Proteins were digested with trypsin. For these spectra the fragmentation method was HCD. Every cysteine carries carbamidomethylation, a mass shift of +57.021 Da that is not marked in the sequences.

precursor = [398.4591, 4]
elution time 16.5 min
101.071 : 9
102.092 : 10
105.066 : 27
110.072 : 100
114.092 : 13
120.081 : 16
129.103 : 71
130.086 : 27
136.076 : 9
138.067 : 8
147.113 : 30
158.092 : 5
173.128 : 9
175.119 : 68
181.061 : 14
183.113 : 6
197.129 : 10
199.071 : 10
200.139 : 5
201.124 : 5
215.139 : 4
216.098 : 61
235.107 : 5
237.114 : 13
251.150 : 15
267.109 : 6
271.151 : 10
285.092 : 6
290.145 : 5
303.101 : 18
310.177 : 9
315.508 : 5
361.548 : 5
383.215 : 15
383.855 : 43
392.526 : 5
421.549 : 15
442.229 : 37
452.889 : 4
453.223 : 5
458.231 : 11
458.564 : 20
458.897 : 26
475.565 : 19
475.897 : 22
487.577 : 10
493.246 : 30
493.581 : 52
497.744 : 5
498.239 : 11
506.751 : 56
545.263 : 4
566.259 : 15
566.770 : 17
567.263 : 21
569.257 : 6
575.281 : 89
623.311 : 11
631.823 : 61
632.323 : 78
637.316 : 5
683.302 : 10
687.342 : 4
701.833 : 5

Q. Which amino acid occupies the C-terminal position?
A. Arginine, written R.

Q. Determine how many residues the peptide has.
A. 13 amino acid residues.

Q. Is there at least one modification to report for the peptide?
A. No, none.

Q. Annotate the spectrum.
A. 175.12 y1, 383.22 y3, 442.23 y7^2+, 506.75 y8^2+, 575.28 y9^2+, 383.86 y9^3+, 631.82 y10^2+, 421.55 y10^3+, 493.25 y12^3+, 201.12 b2, 158.09 y1-NH3, 497.74 y8-H2O^2+, 498.24 y8-NH3^2+, 566.77 y9-NH3^2+, 623.31 y10-NH3^2+, 687.34 y11-NH3^2+, 183.11 b2-H2O, 173.13 a2, 216.10 int SQ, 251.15 int LH, 267.11 int HE, 101.07 imm(Q), 110.07 imm(H), 493.58 y12^3+ isotope, 632.32 y10^2+ isotope

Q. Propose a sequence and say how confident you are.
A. LSQLHESRQEAHR
Reliability: 0.99
Runners-up: nothing close

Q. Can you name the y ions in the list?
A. y1, y3, y7, y8, y9, y10 and y12.

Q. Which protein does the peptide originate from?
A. Epidermal growth factor receptor substrate 15-like 1 (EPS15L1, Q9UBC2), residues 547 to 559.

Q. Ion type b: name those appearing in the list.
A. b2.